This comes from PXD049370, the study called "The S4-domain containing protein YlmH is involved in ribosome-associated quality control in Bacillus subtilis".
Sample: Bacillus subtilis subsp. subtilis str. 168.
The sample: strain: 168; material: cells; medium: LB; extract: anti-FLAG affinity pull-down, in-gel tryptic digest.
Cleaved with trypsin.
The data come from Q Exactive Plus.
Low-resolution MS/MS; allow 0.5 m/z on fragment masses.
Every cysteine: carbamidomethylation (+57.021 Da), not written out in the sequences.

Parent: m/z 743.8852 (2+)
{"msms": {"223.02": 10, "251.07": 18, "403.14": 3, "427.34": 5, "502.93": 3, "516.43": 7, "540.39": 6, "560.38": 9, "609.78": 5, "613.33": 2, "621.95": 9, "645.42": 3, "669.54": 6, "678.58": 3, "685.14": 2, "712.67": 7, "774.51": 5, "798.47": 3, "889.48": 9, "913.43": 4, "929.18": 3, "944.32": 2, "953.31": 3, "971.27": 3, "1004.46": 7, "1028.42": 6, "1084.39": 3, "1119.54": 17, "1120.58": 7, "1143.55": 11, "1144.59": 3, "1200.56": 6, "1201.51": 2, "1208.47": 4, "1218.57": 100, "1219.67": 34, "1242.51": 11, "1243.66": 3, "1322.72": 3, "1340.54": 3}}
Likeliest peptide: [+42.0106]-ILVDDDEELKQK
Probability correct: 0.70
Other possibilities: none of these - 0.30
What each peak is: y(10) at 1218.57, y(10) isotope at 1219.67, b(2)-H2O at 251.07, y(9) at 1119.54, y(7) at 889.48, y(9)++ at 560.38, y(9) isotope at 1120.58, y(8) at 1004.46, y(4) at 516.43, y(10)-H2O at 1200.56, y(10)++ at 609.78, y(6) at 774.51, b(11)-H2O at 1322.72, b(8) at 971.27, y(8)++ at 502.93, y(3) at 403.14, y(5) at 645.42, b(11) at 1340.54, b(9) at 1084.39, b(8)-H2O at 953.31